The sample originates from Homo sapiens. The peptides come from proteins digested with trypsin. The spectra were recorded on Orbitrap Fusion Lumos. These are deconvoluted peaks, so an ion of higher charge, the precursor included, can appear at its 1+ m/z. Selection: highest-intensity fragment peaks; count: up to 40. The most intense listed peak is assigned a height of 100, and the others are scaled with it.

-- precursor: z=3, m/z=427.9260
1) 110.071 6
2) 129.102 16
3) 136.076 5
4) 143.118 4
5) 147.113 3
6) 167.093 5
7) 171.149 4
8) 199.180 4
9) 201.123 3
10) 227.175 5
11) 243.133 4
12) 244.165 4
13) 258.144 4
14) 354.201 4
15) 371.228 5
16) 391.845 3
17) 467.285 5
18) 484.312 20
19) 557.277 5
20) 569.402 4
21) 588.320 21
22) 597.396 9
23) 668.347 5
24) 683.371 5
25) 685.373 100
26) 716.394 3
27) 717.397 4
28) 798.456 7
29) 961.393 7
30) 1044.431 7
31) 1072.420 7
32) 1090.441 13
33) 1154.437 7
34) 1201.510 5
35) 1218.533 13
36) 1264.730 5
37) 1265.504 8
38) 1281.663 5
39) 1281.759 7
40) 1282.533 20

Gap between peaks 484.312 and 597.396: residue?
The two peaks differ by 113.084; this matches leucine or isoleucine (L/I), residue mass 113.084.

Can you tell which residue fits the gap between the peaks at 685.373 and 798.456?
Spacing 113.083 -> leucine or isoleucine (L/I), residue mass 113.084.

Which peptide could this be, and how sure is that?
KELLLPGNNRK - almost certain

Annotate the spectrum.
y1 at 147.11; y5 at 588.32; y6 at 685.37; y7 at 798.46; b2 at 258.14; b3 at 371.23; b4 at 484.31; b5 at 597.40; y1-H2O at 129.10; y6-NH3 at 668.35; b3-NH3 at 354.20; b4-NH3 at 467.29; a5 at 569.40; precursor at 1281.76; internal LL-CO at 199.18; internal LL at 227.18; internal EL at 243.13

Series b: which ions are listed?
b2, b3, b4 and b5.

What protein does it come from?
Intercellular adhesion molecule 1 (ICAM1, P05362), residues 67 to 77.